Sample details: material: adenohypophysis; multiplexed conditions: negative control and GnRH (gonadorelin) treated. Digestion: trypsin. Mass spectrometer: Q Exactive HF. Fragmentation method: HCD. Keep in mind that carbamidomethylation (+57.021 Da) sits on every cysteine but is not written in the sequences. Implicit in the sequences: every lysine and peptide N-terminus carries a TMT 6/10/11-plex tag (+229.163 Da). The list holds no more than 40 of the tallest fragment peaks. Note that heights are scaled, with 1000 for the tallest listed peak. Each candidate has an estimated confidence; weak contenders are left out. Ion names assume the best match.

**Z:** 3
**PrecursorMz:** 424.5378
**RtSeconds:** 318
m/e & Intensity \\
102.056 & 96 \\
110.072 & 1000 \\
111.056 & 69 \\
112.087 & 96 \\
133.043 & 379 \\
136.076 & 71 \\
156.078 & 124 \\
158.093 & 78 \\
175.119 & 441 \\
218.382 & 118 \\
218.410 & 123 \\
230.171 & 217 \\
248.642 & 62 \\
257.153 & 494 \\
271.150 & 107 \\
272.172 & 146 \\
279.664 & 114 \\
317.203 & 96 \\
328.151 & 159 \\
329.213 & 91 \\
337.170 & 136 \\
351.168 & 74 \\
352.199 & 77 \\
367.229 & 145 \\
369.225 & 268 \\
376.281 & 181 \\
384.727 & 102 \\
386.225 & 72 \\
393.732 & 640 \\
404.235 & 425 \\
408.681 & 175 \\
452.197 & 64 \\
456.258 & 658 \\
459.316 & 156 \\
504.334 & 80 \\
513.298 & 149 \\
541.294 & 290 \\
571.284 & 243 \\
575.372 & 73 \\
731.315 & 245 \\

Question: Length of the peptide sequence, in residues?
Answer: The peptide is 9 residues long.

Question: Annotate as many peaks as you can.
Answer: 175.119 y1 +R, 272.172 y2 +P, 369.225 y3 +P, 456.258 y4 +S, 571.284 y5 +D, 731.315 y6 +C, 317.203 b1 +S, 404.235 b2 +S, 541.294 b3 +H, 271.150 b3(2+), 351.168 b4(2+) +C, 408.681 b5(2+) +D, 452.197 b6(2+) +S, 158.093 y1-17, 352.199 y3-17, 386.225 b2-18, 513.298 a3, 110.072 H immonium, 112.087 R-17 immonium, 133.043 C(cam) immonium, 230.171 whole tag

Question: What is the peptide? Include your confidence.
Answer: SSHCDSPPR (confidence 99%)

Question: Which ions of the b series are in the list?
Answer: b1, b2, b3, b4, b5 and b6.

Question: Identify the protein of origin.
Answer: BCL2 interacting protein 3 (Bnip3, Q9ET45), residues 55 to 63.